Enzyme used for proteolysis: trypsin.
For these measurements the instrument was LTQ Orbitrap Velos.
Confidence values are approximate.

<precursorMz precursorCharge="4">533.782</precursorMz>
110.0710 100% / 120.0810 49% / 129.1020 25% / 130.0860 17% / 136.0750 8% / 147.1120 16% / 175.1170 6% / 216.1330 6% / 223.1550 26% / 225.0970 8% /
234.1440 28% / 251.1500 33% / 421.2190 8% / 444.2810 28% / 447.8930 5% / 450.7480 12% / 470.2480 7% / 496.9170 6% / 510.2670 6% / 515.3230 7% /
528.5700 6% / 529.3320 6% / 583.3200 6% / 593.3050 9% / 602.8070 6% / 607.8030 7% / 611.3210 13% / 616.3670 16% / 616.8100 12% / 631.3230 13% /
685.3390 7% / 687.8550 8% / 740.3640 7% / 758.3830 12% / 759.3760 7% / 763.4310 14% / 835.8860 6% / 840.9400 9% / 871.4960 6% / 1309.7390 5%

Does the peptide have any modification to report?
No, there is none to report.

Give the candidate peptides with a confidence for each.
HLTTGTFLHSHHFTAPLSK, probability 0.99

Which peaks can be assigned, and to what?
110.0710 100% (immonium H) / 120.0810 49% (immonium F) / 129.1020 25% (y1-H2O) / 130.0860 17% (y1-NH3) / 136.0750 8% (unknown) / 147.1120 16% (y1) / 175.1170 6% (unknown) / 216.1330 6% (y2-H2O) / 223.1550 26% (a2) / 225.0970 8% (internal-HS) /
234.1440 28% (y2) / 251.1500 33% (b2) / 421.2190 8% (y11(3+)) / 444.2810 28% (y4) / 447.8930 5% (unknown) / 450.7480 12% (y8(2+)) / 470.2480 7% (unknown) / 496.9170 6% (unknown) / 510.2670 6% (b5) / 515.3230 7% (y5) /
528.5700 6% (unknown) / 529.3320 6% (unknown) / 583.3200 6% (a6) / 593.3050 9% (b6-H2O) / 602.8070 6% (unknown) / 607.8030 7% (b11-H2O(2+)) / 611.3210 13% (b6) / 616.3670 16% (y6) / 616.8100 12% (b11(2+)) / 631.3230 13% (y11(2+)) /
685.3390 7% (b12(2+)) / 687.8550 8% (y12(2+)) / 740.3640 7% (b7-H2O) / 758.3830 12% (b7) / 759.3760 7% (unknown) / 763.4310 14% (y7) / 835.8860 6% (unknown) / 840.9400 9% (unknown) / 871.4960 6% (unknown) / 1309.7390 5% (unknown)

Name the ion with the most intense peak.
At m/z 110.0710: immonium H, corresponding to the immonium ion of histidine.